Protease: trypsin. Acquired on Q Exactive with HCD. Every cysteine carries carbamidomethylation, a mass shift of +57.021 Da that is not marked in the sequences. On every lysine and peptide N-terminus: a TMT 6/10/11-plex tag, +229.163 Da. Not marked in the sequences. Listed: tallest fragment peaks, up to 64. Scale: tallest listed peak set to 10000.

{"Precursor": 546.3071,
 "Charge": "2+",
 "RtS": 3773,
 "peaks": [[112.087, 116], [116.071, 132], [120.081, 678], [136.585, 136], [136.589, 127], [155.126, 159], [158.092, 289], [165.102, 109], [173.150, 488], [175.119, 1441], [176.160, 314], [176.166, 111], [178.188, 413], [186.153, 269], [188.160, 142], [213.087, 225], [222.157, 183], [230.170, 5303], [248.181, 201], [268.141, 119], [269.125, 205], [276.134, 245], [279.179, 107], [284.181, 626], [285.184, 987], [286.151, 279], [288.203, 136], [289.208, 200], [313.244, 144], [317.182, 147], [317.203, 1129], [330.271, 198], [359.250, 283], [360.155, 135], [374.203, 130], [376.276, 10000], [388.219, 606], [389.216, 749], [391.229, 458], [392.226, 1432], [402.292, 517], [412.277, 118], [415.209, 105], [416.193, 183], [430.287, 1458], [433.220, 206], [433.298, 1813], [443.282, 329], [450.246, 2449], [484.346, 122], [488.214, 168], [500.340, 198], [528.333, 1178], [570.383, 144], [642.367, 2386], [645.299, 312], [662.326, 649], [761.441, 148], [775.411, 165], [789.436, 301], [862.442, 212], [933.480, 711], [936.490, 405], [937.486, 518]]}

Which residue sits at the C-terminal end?
Arginine, symbol R.

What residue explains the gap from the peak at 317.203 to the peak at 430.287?
Peak-to-peak difference 113.084; matches leucine or isoleucine (L/I), residue mass 113.084.

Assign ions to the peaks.
tag ion 230.170, y3 450.246, b4 642.367, b2 430.287, y1 175.119, b1 317.203, imm F 120.081, y5 662.326, a2 402.292, y5-NH3 645.299, b5 789.436, y1-NH3 158.092, y2-NH3 286.151, y3-NH3 433.220, a1 289.208, internal PDFQ 488.214, y6 775.411, a5 761.441, internal PDF 360.155, b2-H2O 412.277, imm R-NH3 112.087

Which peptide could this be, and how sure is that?
SIPDFQR (prob. 0.98)

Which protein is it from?
Ubiquitin carboxyl-terminal hydrolase 5 (USP5, P45974), residues 346 to 352.

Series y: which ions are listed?
y1, y3, y5 and y6.

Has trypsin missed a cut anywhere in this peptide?
No site was missed.

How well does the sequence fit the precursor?
Calc. m/z 546.3060, error +2.1 ppm.